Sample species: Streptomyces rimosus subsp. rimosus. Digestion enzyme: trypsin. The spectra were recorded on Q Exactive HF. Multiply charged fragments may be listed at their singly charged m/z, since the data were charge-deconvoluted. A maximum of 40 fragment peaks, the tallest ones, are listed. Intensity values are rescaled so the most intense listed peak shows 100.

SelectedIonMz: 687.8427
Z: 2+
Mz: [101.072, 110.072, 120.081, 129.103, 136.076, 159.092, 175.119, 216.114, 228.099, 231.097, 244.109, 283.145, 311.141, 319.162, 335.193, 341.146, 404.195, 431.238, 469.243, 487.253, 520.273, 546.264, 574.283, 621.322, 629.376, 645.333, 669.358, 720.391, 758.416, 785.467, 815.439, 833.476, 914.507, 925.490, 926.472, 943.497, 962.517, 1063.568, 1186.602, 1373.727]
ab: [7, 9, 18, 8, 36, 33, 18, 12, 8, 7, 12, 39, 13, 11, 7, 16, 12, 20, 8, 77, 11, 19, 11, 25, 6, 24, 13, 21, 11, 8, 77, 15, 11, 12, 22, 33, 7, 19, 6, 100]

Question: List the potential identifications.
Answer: STGWQGLVDQQR (99%)

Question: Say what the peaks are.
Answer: 815.439 is y7, 943.497 is y8, 159.092 is imm(W), 645.333 is y5, 926.472 is y8-NH3, 431.238 is y3, 546.264 is y4, 175.119 is y1, 925.490 is y8-H2O, 758.416 is y6, 228.099 is b3-H2O, 101.072 is imm(Q), 1186.602 is y10

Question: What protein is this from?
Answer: Alpha,alpha-trehalose phosphorylase (treP1, A0ABY3Z342), residues 292 to 303.

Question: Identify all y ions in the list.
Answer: y1, y3, y4, y5, y6, y7, y8 and y10.